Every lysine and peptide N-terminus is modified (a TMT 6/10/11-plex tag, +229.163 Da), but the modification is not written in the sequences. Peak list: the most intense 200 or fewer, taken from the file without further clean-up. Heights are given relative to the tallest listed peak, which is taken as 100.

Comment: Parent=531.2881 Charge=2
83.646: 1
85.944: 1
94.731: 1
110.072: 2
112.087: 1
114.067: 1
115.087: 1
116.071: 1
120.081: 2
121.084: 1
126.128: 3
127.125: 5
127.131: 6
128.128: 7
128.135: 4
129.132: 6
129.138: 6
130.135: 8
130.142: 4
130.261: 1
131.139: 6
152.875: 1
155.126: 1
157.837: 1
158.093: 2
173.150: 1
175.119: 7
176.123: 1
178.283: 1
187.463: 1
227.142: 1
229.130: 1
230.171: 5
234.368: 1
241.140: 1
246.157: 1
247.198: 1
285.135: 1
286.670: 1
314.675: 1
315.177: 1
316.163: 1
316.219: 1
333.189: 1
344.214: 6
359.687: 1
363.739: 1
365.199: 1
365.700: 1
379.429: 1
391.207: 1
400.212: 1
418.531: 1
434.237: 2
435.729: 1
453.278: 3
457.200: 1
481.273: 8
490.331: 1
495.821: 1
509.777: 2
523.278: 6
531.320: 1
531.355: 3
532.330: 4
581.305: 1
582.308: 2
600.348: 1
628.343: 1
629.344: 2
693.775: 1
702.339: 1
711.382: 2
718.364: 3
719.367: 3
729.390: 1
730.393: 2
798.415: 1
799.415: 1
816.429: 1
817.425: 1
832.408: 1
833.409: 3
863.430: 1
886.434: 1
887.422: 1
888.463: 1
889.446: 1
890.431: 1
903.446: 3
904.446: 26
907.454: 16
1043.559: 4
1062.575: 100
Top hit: NHFTSAR 99%
Modified residues: only the fixed ones; Molecular formula: C43[13C]4H73N14[15N]O13; Bonds covered: 6 of 6; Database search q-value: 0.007; Protein: Cytochrome b-c1 complex subunit 2, mitochondrial (Uqcrc2, Q9DB77); Location: 211-217; Measured neutral mass: 1060.562 Da
Identified fragments: 130.135 reporter; 481.273 b2; 128.128 reporter; 175.119 y1; 129.132 reporter; 129.138 reporter; 131.139 reporter; 127.131 reporter; 344.214 b1; 230.171 tag ion; 127.125 reporter; 128.135 reporter; 130.142 reporter; 453.278 a2; 718.364 y6; 126.128 reporter; 120.081 immonium F; 158.093 y1-NH3; 110.072 immonium H; 434.237 y4; 711.382 b4-H2O; 316.219 a1; 581.305 y5; 729.390 b4; 628.343 b3; 315.177 y3-H2O; 246.157 y2; 600.348 a3; 333.189 y3; 112.087 immonium R-NH3; 359.687 y6^2; 229.130 y2-NH3; 176.123 y1 isotope; 365.199 b4^2; 316.163 y3-NH3; 121.084 immonium F isotope; 816.429 b5; 798.415 b5-H2O

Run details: Sample: Mus musculus. Digestion protease: trypsin. The instrument in this experiment was Orbitrap Fusion Lumos. Fragment peaks have been charge-reduced to 1+ wherever their charge could be determined.